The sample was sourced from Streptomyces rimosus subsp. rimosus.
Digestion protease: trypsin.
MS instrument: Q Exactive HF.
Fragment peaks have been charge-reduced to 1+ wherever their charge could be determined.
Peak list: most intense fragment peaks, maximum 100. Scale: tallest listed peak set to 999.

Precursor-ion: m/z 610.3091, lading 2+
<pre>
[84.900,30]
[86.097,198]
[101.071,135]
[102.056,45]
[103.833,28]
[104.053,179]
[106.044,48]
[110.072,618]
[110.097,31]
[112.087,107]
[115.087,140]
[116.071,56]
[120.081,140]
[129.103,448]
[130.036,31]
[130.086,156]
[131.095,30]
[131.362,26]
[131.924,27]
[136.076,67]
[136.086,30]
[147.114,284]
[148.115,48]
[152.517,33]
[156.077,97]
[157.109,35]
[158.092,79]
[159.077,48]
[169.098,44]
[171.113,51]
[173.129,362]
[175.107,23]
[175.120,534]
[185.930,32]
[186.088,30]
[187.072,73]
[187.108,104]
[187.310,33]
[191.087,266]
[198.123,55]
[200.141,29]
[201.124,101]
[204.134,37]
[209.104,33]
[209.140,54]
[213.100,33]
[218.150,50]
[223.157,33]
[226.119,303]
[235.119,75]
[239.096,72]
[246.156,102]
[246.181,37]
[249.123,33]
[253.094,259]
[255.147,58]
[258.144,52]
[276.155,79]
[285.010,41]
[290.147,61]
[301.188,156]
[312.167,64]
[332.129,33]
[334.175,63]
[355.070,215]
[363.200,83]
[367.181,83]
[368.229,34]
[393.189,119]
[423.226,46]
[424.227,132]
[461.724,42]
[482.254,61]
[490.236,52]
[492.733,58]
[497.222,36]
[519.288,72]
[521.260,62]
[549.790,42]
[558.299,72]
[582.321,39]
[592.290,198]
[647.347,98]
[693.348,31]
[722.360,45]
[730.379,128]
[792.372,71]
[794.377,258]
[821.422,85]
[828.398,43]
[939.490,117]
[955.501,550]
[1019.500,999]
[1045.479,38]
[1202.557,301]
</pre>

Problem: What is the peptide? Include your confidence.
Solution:
  TVPQM[Oxidation]QGVTSR [high]
  TVPQM[Oxidation]QGISSR [very low]

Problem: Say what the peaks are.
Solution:
m/z 175.120: y1
m/z 363.200: y3
m/z 519.288: y5
m/z 647.347: y6
m/z 794.377: y7
m/z 461.724: y8^2+
m/z 1019.500: y9
m/z 201.124: b2
m/z 1045.479: b10
m/z 157.109: y1-18
m/z 158.092: y1-17
m/z 730.379: y7-64
m/z 955.501: y9-64
m/z 173.129: a2
m/z 258.144: int(GVT)
m/z 101.071: imm. Q
m/z 104.053: imm. M
m/z 112.087: imm. R-17

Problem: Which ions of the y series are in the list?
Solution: y1, y3, y5, y6, y7, y8 and y9.